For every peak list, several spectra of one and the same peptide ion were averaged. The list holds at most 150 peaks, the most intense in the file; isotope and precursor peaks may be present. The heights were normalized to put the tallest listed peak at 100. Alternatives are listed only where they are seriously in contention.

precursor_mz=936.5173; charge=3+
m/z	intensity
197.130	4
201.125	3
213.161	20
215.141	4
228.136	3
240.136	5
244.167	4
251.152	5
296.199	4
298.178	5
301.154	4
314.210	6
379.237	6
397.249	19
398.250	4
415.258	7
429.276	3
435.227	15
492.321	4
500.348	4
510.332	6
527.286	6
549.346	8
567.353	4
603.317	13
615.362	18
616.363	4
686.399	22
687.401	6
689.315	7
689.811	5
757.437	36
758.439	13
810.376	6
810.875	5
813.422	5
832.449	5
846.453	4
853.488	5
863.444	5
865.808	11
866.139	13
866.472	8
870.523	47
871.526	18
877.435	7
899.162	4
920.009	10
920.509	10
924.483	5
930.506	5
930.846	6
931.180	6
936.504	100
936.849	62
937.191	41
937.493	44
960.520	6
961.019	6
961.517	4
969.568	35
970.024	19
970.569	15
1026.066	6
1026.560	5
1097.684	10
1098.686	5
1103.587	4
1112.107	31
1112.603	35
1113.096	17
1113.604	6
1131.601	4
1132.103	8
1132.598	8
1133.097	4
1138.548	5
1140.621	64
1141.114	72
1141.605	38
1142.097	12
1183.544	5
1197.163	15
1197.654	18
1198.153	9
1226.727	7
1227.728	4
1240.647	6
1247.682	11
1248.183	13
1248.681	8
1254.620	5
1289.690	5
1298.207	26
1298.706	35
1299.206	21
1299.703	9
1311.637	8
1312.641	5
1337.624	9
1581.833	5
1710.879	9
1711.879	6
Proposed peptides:
#1 IVTTLGPATDRDNNLEKVIAAGANVVR, 99%
Bonds covered: 11 of 26 | Organism: Escherichia coli
Identified fragments: [(197.13, "TL-H2O internal"), (201.13, "VT internal"), (213.16, "b2"), (215.14, "TL internal"), (228.14, "NL internal"), (296.20, "b3-H2O"), (314.21, "b3"), (397.25, "b4-H2O"), (398.25, "b4-H2O M+1"), (415.26, "b4"), (510.33, "b5-H2O"), (549.35, "y11²⁺"), (567.35, "b6-H2O"), (615.36, "y6"), (616.36, "y6 M+1"), (686.40, "y7"), (687.40, "y7 M+1"), (757.44, "y8"), (758.44, "y8 M+1"), (853.49, "y9-NH3"), (865.81, "y25³⁺"), (866.14, "y25³⁺ M+1"), (866.47, "y25³⁺ M+2"), (870.52, "y9"), (871.53, "y9 M+1"), (960.52, "b18-H2O²⁺"), (961.02, "b18-H2O²⁺ M+1"), (961.52, "b18-H2O²⁺ M+2"), (1026.07, "b19²⁺"), (1026.56, "b19²⁺ M+1"), (1097.68, "y11"), (1098.69, "y11 M+1"), (1103.59, "y21-NH3²⁺"), (1112.11, "y21²⁺"), (1112.60, "y21²⁺ M+1"), (1113.10, "y21²⁺ M+2"), (1113.60, "y21²⁺ M+3"), (1131.60, "y22-H2O²⁺"), (1132.10, "y22-NH3²⁺"), (1132.60, "y22-NH3²⁺ M+1"), (1133.10, "y22-NH3²⁺ M+2"), (1140.62, "y22²⁺"), (1141.11, "y22²⁺ M+1"), (1141.61, "y22²⁺ M+2"), (1142.10, "y22²⁺ M+3"), (1197.16, "y23²⁺"), (1197.65, "y23²⁺ M+1"), (1198.15, "y23²⁺ M+2"), (1226.73, "y12"), (1227.73, "y12 M+1"), (1247.68, "y24²⁺"), (1248.18, "y24²⁺ M+1"), (1248.68, "y24²⁺ M+2"), (1289.69, "y25-NH3²⁺"), (1298.21, "y25²⁺"), (1298.71, "y25²⁺ M+1"), (1299.21, "y25²⁺ M+2"), (1299.70, "y25²⁺ M+3"), (1581.83, "b15"), (1710.88, "b16"), (1711.88, "b16 M+1")]

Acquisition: In terms of species, the sample is from Escherichia coli. These are HCD spectra.